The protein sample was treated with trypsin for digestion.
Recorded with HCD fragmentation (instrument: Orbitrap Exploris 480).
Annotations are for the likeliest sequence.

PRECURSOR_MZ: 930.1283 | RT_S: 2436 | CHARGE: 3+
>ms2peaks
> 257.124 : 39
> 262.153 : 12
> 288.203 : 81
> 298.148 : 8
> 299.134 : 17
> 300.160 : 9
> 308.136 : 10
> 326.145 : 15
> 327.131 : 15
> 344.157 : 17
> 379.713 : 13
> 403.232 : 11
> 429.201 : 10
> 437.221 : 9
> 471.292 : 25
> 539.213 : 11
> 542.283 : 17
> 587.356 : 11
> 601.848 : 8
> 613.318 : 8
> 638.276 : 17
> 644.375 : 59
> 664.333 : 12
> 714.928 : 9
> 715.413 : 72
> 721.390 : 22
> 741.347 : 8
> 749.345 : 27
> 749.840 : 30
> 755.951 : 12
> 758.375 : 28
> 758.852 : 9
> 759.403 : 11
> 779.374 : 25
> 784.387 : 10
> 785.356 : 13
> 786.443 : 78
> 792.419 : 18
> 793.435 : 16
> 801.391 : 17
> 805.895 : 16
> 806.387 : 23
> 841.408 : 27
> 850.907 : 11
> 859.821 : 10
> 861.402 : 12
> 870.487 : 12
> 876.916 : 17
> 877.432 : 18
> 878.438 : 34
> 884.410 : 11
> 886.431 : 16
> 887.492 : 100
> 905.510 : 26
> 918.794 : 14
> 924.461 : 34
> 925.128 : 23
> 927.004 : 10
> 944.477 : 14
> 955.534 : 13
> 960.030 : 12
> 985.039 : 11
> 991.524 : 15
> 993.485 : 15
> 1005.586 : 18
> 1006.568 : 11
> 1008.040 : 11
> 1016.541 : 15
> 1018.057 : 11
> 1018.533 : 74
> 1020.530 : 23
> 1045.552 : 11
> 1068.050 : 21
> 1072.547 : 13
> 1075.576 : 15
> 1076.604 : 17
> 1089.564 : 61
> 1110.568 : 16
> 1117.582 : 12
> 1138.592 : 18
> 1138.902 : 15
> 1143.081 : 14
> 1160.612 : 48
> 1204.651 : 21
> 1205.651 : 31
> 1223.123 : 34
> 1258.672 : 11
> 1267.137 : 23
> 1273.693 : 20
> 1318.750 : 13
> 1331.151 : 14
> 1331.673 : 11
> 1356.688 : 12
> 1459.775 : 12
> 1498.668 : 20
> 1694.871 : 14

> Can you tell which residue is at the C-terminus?
Arginine (R).

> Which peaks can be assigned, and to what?
y9 = 887.492, y2 = 288.203, y8 = 786.443, y10 = 1018.533, y7 = 715.413, y11 = 1089.564, y6 = 644.375, y12 = 1160.612, b3 = 257.124, prec-17^3 = 924.461, y24^2 = 1223.123, b15-17^2 = 749.840, b17-18^2 = 841.408, b15-18^2 = 749.345, b16-17^2 = 806.387, y15-18^2 = 721.390, y13 = 1273.693, b15-17 = 1498.668, b7-17 = 638.276, b4 = 344.157, b18-18^2 = 876.916, b16-18^2 = 805.895, b4-17 = 327.131, b4-18 = 326.145, y19^2 = 944.477, y11-17 = 1072.547, b8-17 = 785.356, y15 = 1459.775, y5 = 587.356, b9-17 = 884.410, b6-17 = 539.213, y3 = 403.232

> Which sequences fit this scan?
QGASPDVFVGHSFGEIAAMTAAGALDLR, secure, 99%